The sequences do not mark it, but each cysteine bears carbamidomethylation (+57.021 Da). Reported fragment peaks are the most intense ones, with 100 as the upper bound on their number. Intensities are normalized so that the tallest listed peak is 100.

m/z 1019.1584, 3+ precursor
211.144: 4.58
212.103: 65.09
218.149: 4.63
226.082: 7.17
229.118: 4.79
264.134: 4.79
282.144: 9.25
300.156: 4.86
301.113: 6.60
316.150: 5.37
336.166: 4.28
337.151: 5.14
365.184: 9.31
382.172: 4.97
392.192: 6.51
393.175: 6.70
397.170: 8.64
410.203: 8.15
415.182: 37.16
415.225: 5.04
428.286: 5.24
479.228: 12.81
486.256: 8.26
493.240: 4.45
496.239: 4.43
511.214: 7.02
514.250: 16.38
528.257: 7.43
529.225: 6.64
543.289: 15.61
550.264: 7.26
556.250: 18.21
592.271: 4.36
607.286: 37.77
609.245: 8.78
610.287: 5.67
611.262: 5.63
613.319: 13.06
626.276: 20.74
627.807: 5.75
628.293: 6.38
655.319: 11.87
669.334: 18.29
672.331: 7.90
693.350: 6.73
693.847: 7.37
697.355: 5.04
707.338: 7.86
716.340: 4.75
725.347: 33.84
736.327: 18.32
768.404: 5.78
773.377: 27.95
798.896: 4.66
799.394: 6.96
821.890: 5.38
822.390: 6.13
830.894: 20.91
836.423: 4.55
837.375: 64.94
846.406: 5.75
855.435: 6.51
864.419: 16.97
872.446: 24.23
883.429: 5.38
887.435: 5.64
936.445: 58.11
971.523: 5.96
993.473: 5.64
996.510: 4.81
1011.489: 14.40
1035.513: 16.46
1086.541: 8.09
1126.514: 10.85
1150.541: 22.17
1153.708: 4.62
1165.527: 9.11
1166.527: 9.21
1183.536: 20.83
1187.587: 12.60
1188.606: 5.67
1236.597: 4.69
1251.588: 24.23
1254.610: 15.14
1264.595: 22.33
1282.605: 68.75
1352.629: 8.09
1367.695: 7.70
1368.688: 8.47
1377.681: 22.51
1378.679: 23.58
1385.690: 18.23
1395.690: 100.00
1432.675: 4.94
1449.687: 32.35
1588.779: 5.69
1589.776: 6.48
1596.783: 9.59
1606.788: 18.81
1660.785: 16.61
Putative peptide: ENGVEVVHFDGVIPNPTTDVVTEGANM(+15.99)AK
Posterior probability: 99%
Modifications: oxidation on M27
Elemental formula: C131H207N35O47S
Calculated mass: 3054.4604 Da
Matched intensity: 86%
Backbone bonds with an ion: 22 of 28
From protein: Iron-containing alcohol dehydrogenase (Cthe_0394, A3DCF3)
Taxon: Acetivibrio thermocellus
Order not fixed by the main ion series: E1-G3, V4-E5, V7-H8, P14-N15, A28-K29
Fragment annotation: y2 = 218.149 | y3 = 365.184 | y4 = 479.228 | y5 = 550.264 | y6 = 607.286 | y7 = 736.327 | y8 = 837.375 | y9 = 936.445 | y10 = 1035.513 | y11 = 1150.541 | y12 = 1251.588 | y13 = 1352.629 | y14 = 1449.687 | y14^2 = 725.347 | y16 = 1660.785 | y16^2 = 830.894 | y17^2 = 887.435 | b3 = 301.113 | b5 = 529.225 | b6 = 628.293 | b8 = 864.419 | b9 = 1011.489 | b10 = 1126.514 | b11 = 1183.536 | b11^2 = 592.271 | b12 = 1282.605 | b13 = 1395.690 | b15 = 1606.788 | y6-CH4SO = 543.289 | y7-CH4SO = 672.331 | y8-CH4SO = 773.377 | y9-CH4SO = 872.446 | y11-CH4SO = 1086.541 | y12-CH4SO = 1187.587 | y14-CH4SO = 1385.690 | y14-CH4SO^2 = 693.350 | y14-H2O^2 = 716.340 | y16-CH4SO = 1596.783 | y16-CH4SO^2 = 798.896 | y16-H2O^2 = 821.890 | y17-CH4SO^2 = 855.435 | b2-H2O = 226.082 | b4-H2O = 382.172 | b5-H2O = 511.214 | b6-H2O = 610.287 | b6-NH3 = 611.262 | b8-H2O = 846.406 | b9-H2O = 993.473 | b11-H2O = 1165.527 | b12-H2O = 1264.595 | b13-H2O = 1377.681 | b15-H2O = 1588.779 | a8 = 836.423 | a12 = 1254.610 | a13 = 1367.695 | internal IP = 211.144 | internal PN = 212.103 | internal VE = 229.118 | internal PTT-H2O = 282.144 | internal PTT = 300.156 | internal TDV = 316.150 | internal PNPT = 410.203 | internal PTTD = 415.182 | internal PTTDV = 514.250 | internal PTTDVV = 613.319 | internal PNPTTD = 626.276 | y14-CH4SO^2 isotope = 693.847 | y16-CH4SO^2 isotope = 799.394 | y16-H2O^2 isotope = 822.390 | b11-H2O isotope = 1166.527 | a13 isotope = 1368.688 | b13-H2O isotope = 1378.679 | b15-H2O isotope = 1589.776

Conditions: Experimental condition: organism: SEM1b microbial consortium (Ruminiclostridium thermocellum, Coprothermobacter proteolyticus, Methanothermobacter thermautotrophicus and others); material: cells from culture; medium: spruce cellulose medium; time: 13 h. The enzyme used for digestion was trypsin. Precursors were fragmented using HCD; instrument: Q Exactive.